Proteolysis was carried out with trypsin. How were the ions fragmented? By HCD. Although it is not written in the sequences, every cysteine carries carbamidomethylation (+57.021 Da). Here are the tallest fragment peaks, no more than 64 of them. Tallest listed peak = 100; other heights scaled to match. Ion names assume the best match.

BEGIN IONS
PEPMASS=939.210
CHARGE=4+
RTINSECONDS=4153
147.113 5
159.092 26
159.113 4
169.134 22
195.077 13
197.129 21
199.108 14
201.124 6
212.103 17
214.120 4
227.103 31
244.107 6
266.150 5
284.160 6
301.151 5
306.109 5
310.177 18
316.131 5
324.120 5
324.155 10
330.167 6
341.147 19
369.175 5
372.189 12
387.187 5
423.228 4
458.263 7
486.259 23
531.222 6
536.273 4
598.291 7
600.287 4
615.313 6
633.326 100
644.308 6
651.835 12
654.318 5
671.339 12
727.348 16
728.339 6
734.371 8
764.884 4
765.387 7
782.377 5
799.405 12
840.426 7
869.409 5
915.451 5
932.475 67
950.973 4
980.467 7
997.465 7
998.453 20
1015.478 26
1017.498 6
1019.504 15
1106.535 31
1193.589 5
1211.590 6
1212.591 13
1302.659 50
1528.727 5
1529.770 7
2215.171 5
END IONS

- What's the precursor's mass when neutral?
  Using (m/z − 1.00728) × 4, the mass is 3752.811 Da.

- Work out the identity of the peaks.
  m/z 147.113: y1
m/z 310.177: y2
m/z 536.273: y4
m/z 633.326: y5
m/z 734.371: y6
m/z 932.475: y8
m/z 1019.504: y9
m/z 1106.535: y10
m/z 1302.659: y12
m/z 651.835: y12++
m/z 764.884: y14++
m/z 330.167: b3
m/z 387.187: b4
m/z 486.259: b5
m/z 671.339: b7
m/z 799.405: b8
m/z 1015.478: b10
m/z 1211.590: b12
m/z 615.313: y5-H2O
m/z 915.451: y8-NH3
m/z 369.175: b4-H2O
m/z 654.318: b7-NH3
m/z 782.377: b8-NH3
m/z 869.409: b9-NH3
m/z 997.465: b10-H2O
m/z 998.453: b10-NH3
m/z 1193.589: b12-H2O
m/z 201.124: a2
m/z 458.263: a5
m/z 169.134: internal PV-CO
m/z 197.129: internal PV
m/z 199.108: internal PT
m/z 212.103: internal NP
m/z 214.120: internal VN
m/z 227.103: internal EP
m/z 244.107: internal GW
m/z 266.150: internal PVS-H2O
m/z 284.160: internal PVS
m/z 301.151: internal SVN
m/z 316.131: internal WE
m/z 324.155: internal PEP
m/z 341.147: internal NPE
m/z 372.189: internal TGVN
m/z 423.228: internal PEPV
m/z 159.092: imm(W)
m/z 765.387: y14++ M+1

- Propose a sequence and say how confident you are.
  DLTGVNAQSEPVASGWELASVNPEPVSSPTTPPEYK 99%

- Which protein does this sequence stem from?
  Cerebellar degeneration-related protein 2 (CDR2, Q01850), residues 388 to 423.

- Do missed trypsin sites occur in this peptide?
  The peptide contains none.

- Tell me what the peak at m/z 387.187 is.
  m/z 387.187 = b4; the first 4 residues (DLTG), charge 1+.

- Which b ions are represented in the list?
  b3, b4, b5, b7, b8, b10 and b12.